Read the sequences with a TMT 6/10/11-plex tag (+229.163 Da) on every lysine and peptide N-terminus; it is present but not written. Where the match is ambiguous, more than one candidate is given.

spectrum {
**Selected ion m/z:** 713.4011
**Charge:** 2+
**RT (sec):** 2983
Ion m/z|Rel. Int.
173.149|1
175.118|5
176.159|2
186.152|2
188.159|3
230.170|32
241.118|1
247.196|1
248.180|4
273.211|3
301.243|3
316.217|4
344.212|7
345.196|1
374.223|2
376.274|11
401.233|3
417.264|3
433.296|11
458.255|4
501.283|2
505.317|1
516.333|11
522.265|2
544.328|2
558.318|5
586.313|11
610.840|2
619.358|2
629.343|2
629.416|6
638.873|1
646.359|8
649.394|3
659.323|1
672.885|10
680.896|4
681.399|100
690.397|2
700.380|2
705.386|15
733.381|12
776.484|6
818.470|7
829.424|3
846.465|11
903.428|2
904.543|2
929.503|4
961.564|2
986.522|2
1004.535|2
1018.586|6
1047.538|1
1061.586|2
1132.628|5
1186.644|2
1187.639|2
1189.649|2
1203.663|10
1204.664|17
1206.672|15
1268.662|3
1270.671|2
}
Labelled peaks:
- 681.40: p-CH4SO++
- 230.17: tag ion
- 705.39: a5
- 733.38: b5
- 586.31: b4
- 516.33: y3-CH4SO
- 376.27: y1
- 433.30: y2
- 846.47: b6
- 344.21: b1
- 818.47: a6
- 629.42: y4-CH4SO
- 1018.59: y8-CH4SO
- 776.48: y5-CH4SO
- 558.32: a4
- 316.22: a1
- 929.50: b7-CH4SO
- 458.26: b3
- 401.23: b2
- 961.56: y7-CH4SO
- 986.52: b8-CH4SO
- 904.54: y6-CH4SO
Matches: {"NGGQFLM[+15.9949]GK": "99%"}
Modified residues: oxidation on M7; Elemental formula: C57[13C]8H106N14[15N]2O17S; Monoisotopic mass: 1424.7852 Da; Bonds covered: 8 of 8; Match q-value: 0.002; Species: Drosophila melanogaster

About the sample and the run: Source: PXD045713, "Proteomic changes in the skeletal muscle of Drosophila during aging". Origin (species): Drosophila melanogaster. Recorded for this sample: run type: fraction series; strain: w1118; material: thorax (skeletal muscle), male; mixed conditions: age 1 week and 8 weeks; fraction: 5. Proteins were cut into peptides with trypsin. Instrument: Orbitrap Fusion, HCD.